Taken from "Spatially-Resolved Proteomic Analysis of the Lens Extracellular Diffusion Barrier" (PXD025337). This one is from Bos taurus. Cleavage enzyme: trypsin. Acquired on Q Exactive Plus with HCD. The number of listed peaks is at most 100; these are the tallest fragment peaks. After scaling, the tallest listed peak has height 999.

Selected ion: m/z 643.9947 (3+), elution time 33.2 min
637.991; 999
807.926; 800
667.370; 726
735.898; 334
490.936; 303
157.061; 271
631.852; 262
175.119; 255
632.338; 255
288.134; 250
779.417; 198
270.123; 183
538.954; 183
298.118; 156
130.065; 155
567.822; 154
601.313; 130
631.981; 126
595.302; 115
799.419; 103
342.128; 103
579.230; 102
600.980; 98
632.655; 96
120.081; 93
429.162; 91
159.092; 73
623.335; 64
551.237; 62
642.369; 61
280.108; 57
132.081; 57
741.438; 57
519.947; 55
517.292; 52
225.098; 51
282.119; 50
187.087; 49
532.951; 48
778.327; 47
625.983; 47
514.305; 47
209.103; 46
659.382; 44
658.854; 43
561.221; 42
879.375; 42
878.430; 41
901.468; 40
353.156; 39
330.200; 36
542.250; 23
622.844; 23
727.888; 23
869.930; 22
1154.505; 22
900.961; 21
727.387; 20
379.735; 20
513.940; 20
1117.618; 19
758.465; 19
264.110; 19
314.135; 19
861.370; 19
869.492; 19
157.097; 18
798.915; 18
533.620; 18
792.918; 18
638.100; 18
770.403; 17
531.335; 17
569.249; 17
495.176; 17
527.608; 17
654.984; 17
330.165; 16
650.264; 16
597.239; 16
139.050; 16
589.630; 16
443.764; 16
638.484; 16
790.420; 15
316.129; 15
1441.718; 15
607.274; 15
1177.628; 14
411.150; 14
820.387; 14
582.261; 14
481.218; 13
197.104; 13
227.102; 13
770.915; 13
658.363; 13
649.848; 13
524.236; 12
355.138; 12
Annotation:
y1 +R	175.119
y4 +SIR	531.335
y5^2+ +Q	330.200
y6 +V	758.465
y6^2+	379.735
y7^2+ +Q	443.764
y9^2+ +TF	567.822
y10^2+ +Q	631.852
y11^2+ +A	667.370
y12^2+ +H	735.898
y13^2+ +S	779.417
y13^3+	519.947
y14^2+ +G	807.926
y14^3+	538.954
y15^2+ +W	900.961
y15^3+	600.980
b2 +EW	316.129
b5 +GSH	597.239
b15^2+	878.430
y4-NH3	514.305
y5-NH3	642.369
y6-NH3	741.438
y7-NH3	869.492
y9-NH3	1117.618
y10-H2O^2+	622.844
y10-NH3^2+	623.335
y11-H2O^2+	658.363
y11-NH3^2+	658.854
y12-NH3^2+	727.387
y13-H2O^2+	770.403
y14-H2O^2+	798.915
y14-NH3^2+	799.419
b2-H2O	298.118
b3-H2O	355.138
b5-H2O	579.230
b6-H2O	650.264
b7-H2O	778.327
b8-H2O	879.375
b10-H2O	1154.505
a2	288.134
a5	569.249
p-H2O^3+	637.991
internal SH-CO	197.104
internal HA	209.103
internal SH	225.098
internal GSH-H2O	264.110
internal GSH	282.119
internal GSHA	353.156
imm F	120.081
imm W	159.092
y15^3+ M+1	601.313
y12-NH3^2+ M+1	727.888
y15^2+ M+1	901.468
Peptide: EWGSHAQTFQVQSIRR [confident]
Modifications: none | Intensity explained: 70% | Bond coverage: 12 of 15 | Protein match: Beta-crystallin A4 (CRYBA4, P11842) | Taxon: Bos taurus | Observed mass: 1928.962 Da